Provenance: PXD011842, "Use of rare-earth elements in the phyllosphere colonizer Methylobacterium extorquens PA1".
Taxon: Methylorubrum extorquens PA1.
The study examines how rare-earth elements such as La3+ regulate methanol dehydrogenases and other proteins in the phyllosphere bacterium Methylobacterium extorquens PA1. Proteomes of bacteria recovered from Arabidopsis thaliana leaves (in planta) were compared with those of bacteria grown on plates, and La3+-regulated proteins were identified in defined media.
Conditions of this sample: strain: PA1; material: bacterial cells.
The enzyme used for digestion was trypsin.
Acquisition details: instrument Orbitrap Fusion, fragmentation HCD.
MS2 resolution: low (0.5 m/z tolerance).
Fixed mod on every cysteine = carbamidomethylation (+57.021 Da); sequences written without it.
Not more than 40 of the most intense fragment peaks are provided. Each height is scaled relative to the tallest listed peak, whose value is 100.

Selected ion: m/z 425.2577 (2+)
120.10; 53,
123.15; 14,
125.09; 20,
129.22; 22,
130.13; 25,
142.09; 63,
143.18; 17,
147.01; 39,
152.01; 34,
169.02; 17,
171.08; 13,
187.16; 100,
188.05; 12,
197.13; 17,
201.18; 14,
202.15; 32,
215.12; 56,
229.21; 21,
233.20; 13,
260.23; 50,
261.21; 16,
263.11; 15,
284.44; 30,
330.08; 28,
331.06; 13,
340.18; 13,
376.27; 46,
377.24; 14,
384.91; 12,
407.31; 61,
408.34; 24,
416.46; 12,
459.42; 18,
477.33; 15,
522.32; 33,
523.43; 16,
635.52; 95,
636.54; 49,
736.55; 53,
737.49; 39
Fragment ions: F immonium at 120.10; y1-H2O at 129.22; y1-NH3 at 130.13; y1 at 147.01; a2 at 187.16; b2-H2O at 197.13; b2 at 215.12; y2 at 260.23; y3 at 407.31; y3+i at 408.34; p-H2O²⁺ at 416.46; y4 at 522.32; y4+i at 523.43; y5 at 635.52; y5+i at 636.54; y6 at 736.55
Putative peptide: LTLDFLK
Posterior probability: 0.99
Formula: C41H68N8O11
Share of listed intensity explained: 57%
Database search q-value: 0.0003
Neutral mass: 848.501 Da